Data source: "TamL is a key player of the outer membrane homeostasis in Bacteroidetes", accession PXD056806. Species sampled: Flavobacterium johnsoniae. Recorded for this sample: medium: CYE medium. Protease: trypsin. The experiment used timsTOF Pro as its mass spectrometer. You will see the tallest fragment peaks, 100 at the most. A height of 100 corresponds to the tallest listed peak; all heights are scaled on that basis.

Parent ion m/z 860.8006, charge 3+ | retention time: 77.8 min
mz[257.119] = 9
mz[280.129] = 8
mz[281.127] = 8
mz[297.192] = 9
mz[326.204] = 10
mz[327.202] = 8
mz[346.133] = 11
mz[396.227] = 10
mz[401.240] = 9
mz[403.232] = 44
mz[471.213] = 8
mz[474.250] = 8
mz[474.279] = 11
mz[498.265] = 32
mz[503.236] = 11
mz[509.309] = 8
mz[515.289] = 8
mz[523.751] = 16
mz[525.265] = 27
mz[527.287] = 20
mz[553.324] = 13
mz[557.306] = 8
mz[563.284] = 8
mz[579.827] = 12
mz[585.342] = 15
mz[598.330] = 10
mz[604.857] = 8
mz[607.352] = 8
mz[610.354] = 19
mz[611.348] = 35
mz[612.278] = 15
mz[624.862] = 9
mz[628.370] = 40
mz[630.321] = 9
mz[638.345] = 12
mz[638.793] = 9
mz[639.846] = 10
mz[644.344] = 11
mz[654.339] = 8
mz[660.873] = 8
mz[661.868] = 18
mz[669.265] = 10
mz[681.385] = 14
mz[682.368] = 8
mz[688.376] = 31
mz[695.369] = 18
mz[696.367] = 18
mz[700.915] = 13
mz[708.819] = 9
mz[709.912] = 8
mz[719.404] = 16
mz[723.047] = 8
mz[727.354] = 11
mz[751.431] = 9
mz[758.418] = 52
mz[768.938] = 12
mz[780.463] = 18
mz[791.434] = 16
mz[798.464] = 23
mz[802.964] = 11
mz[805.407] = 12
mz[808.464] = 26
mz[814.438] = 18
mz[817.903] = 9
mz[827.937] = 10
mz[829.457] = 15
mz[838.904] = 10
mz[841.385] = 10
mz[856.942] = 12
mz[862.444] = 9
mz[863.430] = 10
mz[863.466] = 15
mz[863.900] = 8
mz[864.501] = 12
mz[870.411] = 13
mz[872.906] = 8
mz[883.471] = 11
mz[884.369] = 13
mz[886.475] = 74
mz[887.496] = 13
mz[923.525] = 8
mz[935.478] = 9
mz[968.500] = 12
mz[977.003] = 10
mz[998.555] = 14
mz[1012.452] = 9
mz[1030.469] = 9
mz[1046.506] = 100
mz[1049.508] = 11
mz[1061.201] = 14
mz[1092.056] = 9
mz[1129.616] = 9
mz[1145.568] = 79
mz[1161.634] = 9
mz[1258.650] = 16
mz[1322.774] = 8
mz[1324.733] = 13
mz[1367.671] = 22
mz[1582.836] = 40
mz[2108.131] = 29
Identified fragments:
403.232  y4
758.418  y8
829.457  y9
886.475  y10
1046.506  y11
523.751  y11^2
1145.568  y12
1258.650  y13
1582.836  y16
977.003  y20^2
401.240  b4
515.289  b5
628.370  b6
798.464  b8
998.555  b10
968.500  y20-NH3^2
498.265  b5-NH3
610.354  b6-H2O
611.348  b6-NH3
780.463  b8-H2O
327.202  int. VNI
396.227  int. APVQ
Matches:
1. VTTVNIGLEAPVQIVC(cam)GAANVAAGQK | 0.90
Mods: carbamidomethylation on C16; Calculated monoisotopic mass: 2579.3741 Da; Error: +2.3 ppm; Backbone bonds with an ion: 12 of 25; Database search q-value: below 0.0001; Organism: Flavobacterium johnsoniae; Order not fixed by the main ion series: V1-V4, G7-L8, E9-A10, P11-Q13, A19-A22, A23-K26